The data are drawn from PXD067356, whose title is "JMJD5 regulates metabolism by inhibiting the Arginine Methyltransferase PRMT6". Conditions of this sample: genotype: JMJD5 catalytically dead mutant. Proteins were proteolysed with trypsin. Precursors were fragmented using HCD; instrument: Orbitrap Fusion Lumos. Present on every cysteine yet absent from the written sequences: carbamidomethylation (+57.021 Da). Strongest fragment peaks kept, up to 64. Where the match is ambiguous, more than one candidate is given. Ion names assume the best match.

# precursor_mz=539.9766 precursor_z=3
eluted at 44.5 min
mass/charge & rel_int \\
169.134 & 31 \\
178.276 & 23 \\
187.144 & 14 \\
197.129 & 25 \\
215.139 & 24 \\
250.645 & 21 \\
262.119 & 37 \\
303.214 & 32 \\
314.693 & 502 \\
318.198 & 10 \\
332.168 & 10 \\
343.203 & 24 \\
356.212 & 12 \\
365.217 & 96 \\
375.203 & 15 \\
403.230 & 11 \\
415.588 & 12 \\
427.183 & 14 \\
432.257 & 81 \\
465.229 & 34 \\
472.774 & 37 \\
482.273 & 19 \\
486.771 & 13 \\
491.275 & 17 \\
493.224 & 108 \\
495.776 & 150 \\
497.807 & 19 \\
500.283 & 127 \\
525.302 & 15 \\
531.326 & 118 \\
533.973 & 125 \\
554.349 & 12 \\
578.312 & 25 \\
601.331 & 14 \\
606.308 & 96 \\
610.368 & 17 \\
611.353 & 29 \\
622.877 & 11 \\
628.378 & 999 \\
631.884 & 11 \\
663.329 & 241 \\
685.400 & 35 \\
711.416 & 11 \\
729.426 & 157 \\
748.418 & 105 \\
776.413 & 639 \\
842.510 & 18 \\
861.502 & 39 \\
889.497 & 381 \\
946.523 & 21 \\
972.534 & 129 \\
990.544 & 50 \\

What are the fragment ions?
303.214: y2+ +RK
432.257: y3+ +E
531.326: y4+ +V
628.378: y5+ +P
314.693: y5++
729.426: y6+ +T
365.217: y6++
842.510: y7+ +L
631.884: y11++
493.224: b4+
606.308: b5+ +L
663.329: b6+ +G
332.168: b6++
776.413: b7+ +L
889.497: b8+ +L
990.544: b9+ +T
495.776: b9++
610.368: y5-H2O+
611.353: y5-NH3+
711.416: y6-H2O+
356.212: y6-H2O++
497.807: y9-H2O++
554.349: y10-H2O++
622.877: y11-H2O++
972.534: b9-H2O+
486.771: b9-H2O++
197.129: a2+
465.229: a4+
578.312: a5+
748.418: a7+
861.502: a8+
533.973: p-H2O+++
187.144: LT-CO internal
215.139: LT internal
482.273: PVER internal

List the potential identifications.
1) [-17.0265]-QLMHLGLLTPVERK (prob. 99%)